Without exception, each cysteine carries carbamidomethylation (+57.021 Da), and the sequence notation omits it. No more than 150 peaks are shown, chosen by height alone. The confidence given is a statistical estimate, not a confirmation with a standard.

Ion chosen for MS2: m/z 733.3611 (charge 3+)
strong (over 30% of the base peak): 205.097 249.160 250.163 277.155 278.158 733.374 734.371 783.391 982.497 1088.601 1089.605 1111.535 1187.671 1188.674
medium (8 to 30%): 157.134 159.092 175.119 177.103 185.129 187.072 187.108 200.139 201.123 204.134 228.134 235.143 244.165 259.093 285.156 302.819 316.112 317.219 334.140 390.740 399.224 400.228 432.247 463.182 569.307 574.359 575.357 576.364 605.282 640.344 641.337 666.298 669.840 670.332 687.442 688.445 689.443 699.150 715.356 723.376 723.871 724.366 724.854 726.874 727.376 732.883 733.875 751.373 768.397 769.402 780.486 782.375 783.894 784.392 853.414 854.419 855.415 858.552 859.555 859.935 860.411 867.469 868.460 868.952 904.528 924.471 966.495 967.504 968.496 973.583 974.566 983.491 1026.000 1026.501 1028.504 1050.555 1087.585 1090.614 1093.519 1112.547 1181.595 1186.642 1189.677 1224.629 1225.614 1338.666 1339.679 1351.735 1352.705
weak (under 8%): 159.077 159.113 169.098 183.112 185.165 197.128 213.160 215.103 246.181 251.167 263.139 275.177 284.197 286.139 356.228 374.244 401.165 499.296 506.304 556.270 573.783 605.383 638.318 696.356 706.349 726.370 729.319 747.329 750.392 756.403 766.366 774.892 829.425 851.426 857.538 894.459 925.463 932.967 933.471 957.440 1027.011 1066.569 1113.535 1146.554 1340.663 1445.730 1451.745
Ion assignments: {"159.113": "y3^2", "177.103": "a2", "187.108": "y2-17", "204.134": "y2", "205.097": "b2", "285.156": "y5^2", "286.139": "internal DLG", "316.112": "internal GEE", "317.219": "y3", "334.140": "b3", "432.247": "y4", "463.182": "b4", "556.270": "y10^2", "569.307": "y5", "640.344": "y6", "669.840": "y12^2", "726.370": "y13^2", "726.874": "y13^2 M+1", "727.376": "y13^2 M+2", "729.319": "b7-18", "747.329": "b7", "750.392": "y7-18", "751.373": "y7-17", "768.397": "y7", "769.402": "y7 M+1", "774.892": "y14-17^2", "783.391": "y14^2", "783.894": "y14^2 M+1", "784.392": "y14^2 M+2", "859.935": "y16-17^2", "860.411": "b8", "867.469": "y8", "868.460": "y16^2", "924.471": "y17-17^2", "932.967": "y17^2", "933.471": "y17^2 M+1", "957.440": "b9-17", "982.497": "y9", "1026.000": "y19^2", "1026.501": "y19^2 M+1", "1027.011": "y19^2 M+2", "1093.519": "y10-18", "1111.535": "y10", "1112.547": "y10 M+1", "1224.629": "y11", "1338.666": "y12", "1339.679": "y12 M+1", "1451.745": "y13"}
Peptide candidates:
1. FGEEGLNLNLEDVQAHDLGK: confident, 99%
Modifications: none
Precursor mass error: -1.7 ppm
Bonds covered: 17 of 19
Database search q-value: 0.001
Order not shown by the fragments: G5-L6, G19-K20

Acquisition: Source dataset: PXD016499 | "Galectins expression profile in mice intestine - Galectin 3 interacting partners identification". Taxon: Mus musculus. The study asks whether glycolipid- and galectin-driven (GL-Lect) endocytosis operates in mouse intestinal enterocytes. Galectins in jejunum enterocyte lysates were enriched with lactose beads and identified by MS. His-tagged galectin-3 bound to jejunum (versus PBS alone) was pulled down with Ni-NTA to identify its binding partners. Recorded for this sample: strain: C57BL/6; material: jejunum enterocytes. Digested with trypsin. The fragmentation method was HCD.